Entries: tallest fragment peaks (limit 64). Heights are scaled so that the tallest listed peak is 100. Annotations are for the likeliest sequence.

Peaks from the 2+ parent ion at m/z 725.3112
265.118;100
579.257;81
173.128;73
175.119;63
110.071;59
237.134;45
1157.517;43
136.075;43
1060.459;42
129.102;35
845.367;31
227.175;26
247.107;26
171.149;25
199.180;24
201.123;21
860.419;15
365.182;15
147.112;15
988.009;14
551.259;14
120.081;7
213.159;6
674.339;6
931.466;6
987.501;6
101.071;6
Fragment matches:
ion	m/z
a(2)+	265.118
y(9)++	579.257
y(9)+	1157.517
imm Y	136.075
y(8)+	1060.459
y(1)-H2O+	129.102
y(6)+	845.367
y(3)+	365.182
y(1)+	147.112
y(4)+	551.259
imm Q	101.071
Peptide matches: {"EYPSQYMWSMK": "very high"}
Elemental formula: C66H92N14O19S2 | Monoisotopic mass: 1448.6105 Da | Precursor mass error: -1.8 ppm | Matched intensity: 50% | Backbone bonds with an ion: 6 of 10 | Protein match: Lipid A biosynthesis lauroyl acyltransferase (PP_0063, Q88RR6) | Species: Pseudomonas putida

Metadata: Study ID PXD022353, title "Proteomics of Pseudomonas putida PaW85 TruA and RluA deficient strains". Species of origin: Pseudomonas putida KT2440. Experimental condition: strain: PaW85 (KT2440 isogenic); material: whole cells; genotype: truA deletion; medium: M9 glucose + casamino acids; time: mid-log phase. The enzyme used for digestion was trypsin. The instrument used was LTQ Orbitrap XL.